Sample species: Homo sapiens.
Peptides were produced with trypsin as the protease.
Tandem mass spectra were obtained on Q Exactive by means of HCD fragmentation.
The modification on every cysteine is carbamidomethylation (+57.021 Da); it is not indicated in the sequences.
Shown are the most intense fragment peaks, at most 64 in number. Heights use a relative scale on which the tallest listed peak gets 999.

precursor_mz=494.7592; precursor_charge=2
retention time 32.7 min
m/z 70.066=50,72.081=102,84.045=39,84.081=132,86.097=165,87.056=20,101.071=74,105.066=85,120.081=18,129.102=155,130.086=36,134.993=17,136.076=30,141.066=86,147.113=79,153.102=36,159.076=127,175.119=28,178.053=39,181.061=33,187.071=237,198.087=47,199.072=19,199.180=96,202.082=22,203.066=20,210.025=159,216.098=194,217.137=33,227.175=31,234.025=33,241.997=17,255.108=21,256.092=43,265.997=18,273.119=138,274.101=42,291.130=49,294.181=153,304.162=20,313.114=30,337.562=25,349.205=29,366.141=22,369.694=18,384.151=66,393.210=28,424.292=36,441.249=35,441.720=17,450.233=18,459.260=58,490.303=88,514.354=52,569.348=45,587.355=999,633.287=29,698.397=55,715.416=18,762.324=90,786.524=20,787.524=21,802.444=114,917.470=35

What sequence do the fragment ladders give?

The precursor at m/z 494.7592, charge 2+, has a neutral mass of 987.504 Da.

Starting from water plus a proton (19.018), the y series reads from the C-terminus:
y1 147.113: +128.095 = K
y2 294.181: +147.068 = F
y4 490.303: +196.122 = a gap, perhaps P + V
y5 587.355: +97.052 = P
y6 715.416: +128.061 = Q
y7 802.444: +87.028 = S
y8 917.470: +115.026 = D
Subtract the last y ion from the whole peptide (MH+): 71.04 = A

b series, N-terminal residue first, counted from a proton (1.007):
b 187.071: +186.064 = a gap, perhaps W, or A + D, or E + G
b 274.101: +87.030 = S

Partial sequence: ADSQP(196.122 Da)FK.

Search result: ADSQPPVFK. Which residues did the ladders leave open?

PV accounts for the 196.122 gap (calc. 196.121).
Total: 987.503 Da calculated, 987.504 Da from the precursor.

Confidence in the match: firm, 99%
Matched peaks: y5 = 587.36, b2 = 187.07, internal SQ = 216.10, y1-H2O = 129.10, y2 = 294.18, imm. K-NH3 = 84.08, a2 = 159.08, y7 = 802.44, imm. V = 72.08, y4 = 490.30, y1 = 147.11, imm. Q = 101.07, b4-H2O = 384.15, imm. P = 70.07, internal SQ-H2O = 198.09, b3-H2O = 256.09, b3 = 274.10, imm. Q-NH3 = 84.05, y1-NH3 = 130.09, internal PPVF = 441.25, y8 = 917.47, y7-NH3 2+ = 393.21, internal DS = 203.07, y6 = 715.42, imm. F = 120.08, y8-H2O 2+ = 450.23